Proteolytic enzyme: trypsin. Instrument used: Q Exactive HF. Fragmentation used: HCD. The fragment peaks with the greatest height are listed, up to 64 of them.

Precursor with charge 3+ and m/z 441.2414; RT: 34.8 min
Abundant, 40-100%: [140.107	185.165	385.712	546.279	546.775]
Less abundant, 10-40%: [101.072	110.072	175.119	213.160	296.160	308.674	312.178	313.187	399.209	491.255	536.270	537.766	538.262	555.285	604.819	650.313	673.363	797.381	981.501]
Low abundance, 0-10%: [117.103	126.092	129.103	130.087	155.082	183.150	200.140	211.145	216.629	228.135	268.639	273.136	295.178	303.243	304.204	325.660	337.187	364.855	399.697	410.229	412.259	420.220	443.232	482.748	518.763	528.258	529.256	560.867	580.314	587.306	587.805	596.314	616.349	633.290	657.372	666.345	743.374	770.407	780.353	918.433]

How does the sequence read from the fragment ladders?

Precursor at m/z 441.2414 and 3+, hence neutral mass 1320.702 Da.

y series, read from the C-terminus, starting from water plus a proton (19.018):
y1 175.119: +156.101 = R
y2 312.178: +137.059 = H
y3 399.209: +87.031 = S
y4 536.270: +137.061 = H
y5 650.313: +114.043 = N
y6 797.381: +147.068 = F
y ion 981.501: +184.120 = a gap that may be A + L/I (this step gives no order)
Beyond the last y ion, up to the whole peptide (MH+): 340.21 = a gap, not read here

Together the steps give <gap 340.21><gap 184.120>FNHSHR, with each open stretch written as its mass.

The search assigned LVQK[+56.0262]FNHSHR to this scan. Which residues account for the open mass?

340.21: LVQ, 340.211 by calculation
184.120: K[+56.0262], 184.121 by calculation
Whole peptide: calculated 1320.705 Da, measured 1320.702.

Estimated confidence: very likely
Annotated peaks: 101.072 -> imm Q; 110.072 -> imm H; 175.119 -> y(1); 185.165 -> a(2); 200.140 -> internal-VQ-CO; 213.160 -> b(2); 228.135 -> internal-VQ; 268.639 -> y(4) 2+; 312.178 -> y(2); 313.187 -> internal-QK[+56.0262]; 325.660 -> y(5) 2+; 399.209 -> y(3); 412.259 -> internal-VQK[+56.0262]; 491.255 -> y(7) 2+; 536.270 -> y(4); 546.279 -> y(8)-H2O 2+; 546.775 -> y(8)-NH3 2+; 555.285 -> y(8) 2+; 604.819 -> y(9) 2+; 633.290 -> y(5)-NH3; 650.313 -> y(5); 780.353 -> y(6)-NH3; 797.381 -> y(6); 981.501 -> y(7)